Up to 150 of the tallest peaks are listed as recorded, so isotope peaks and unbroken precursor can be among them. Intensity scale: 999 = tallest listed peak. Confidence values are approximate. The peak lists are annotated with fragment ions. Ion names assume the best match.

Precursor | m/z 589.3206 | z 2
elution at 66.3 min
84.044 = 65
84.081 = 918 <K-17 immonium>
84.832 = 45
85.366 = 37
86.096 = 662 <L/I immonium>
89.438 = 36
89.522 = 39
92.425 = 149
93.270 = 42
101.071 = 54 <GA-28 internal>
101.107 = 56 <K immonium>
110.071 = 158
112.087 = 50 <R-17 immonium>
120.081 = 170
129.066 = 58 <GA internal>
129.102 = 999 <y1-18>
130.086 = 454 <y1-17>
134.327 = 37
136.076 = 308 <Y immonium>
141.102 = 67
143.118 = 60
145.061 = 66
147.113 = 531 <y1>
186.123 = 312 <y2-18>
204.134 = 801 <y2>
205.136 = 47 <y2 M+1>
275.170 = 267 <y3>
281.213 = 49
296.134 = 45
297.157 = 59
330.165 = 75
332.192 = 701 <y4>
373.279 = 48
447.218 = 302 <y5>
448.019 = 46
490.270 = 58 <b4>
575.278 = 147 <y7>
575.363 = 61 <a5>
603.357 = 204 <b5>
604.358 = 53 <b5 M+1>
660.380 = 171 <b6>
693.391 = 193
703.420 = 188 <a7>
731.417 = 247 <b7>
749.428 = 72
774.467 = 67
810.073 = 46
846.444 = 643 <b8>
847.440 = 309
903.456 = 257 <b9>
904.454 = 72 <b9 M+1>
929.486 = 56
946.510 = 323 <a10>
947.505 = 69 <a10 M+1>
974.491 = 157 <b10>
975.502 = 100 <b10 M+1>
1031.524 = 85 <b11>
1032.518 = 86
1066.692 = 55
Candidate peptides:
1) RYGLIGAN[+0.9840]GAGK | 0.99
Mods: deamidation on N8
Explained intensity: 81%
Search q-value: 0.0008
Order taken from the database: R1-L4

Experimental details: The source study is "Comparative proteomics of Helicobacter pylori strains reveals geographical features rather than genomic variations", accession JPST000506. Experimental condition: organism: Helicobacter pylori. Digestion enzyme: trypsin.